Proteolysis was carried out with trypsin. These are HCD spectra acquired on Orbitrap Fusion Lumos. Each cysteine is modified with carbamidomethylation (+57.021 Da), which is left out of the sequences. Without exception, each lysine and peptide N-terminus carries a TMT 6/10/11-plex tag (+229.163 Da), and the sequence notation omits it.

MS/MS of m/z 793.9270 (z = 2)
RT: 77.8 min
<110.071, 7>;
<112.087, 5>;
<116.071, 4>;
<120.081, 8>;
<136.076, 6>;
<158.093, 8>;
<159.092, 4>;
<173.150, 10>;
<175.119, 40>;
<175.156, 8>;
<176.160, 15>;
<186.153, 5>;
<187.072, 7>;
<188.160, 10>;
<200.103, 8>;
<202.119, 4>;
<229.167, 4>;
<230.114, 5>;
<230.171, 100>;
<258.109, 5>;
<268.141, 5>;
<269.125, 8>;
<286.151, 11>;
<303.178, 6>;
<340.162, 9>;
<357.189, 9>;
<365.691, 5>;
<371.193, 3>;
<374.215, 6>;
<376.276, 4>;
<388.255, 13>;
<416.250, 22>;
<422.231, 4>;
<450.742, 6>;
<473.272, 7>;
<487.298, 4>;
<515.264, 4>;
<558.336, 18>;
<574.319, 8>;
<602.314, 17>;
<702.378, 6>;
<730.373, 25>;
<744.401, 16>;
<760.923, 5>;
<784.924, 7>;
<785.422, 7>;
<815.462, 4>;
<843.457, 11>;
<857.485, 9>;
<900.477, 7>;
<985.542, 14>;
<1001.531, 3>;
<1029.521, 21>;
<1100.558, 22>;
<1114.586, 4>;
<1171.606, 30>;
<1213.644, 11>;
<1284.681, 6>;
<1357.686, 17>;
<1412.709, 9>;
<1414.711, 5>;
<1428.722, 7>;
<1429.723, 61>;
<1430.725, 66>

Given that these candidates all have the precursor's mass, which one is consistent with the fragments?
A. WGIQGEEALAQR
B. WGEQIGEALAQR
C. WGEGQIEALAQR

Best fit: B

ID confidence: 99%
Identified fragments: y1 at 175.12, y2 at 303.18, y3 at 374.22, y4 at 487.30, y5 at 558.34, y7 at 744.40, y8 at 857.49, y9 at 985.54, y10 at 1114.59, y11 at 1171.61, b1 at 416.25, b2 at 473.27, b3 at 602.31, b4 at 730.37, b5 at 843.46, b6 at 900.48, b7 at 1029.52, b8 at 1100.56, b9 at 1213.64, b10 at 1284.68, y1-NH3 at 158.09, y2-NH3 at 286.15, y3-NH3 at 357.19, a1 at 388.26, a3 at 574.32, a4 at 702.38, a5 at 815.46, a7 at 1001.53, precursor-H2O++ at 784.92, precursor-NH3++ at 785.42, internal-GE at 187.07, internal-AQ at 200.10, internal-EQ-CO at 230.11, internal-EQ at 258.11, internal-EQI at 371.19, imm R-NH3 at 112.09, imm W at 159.09, cleaved tag at 230.17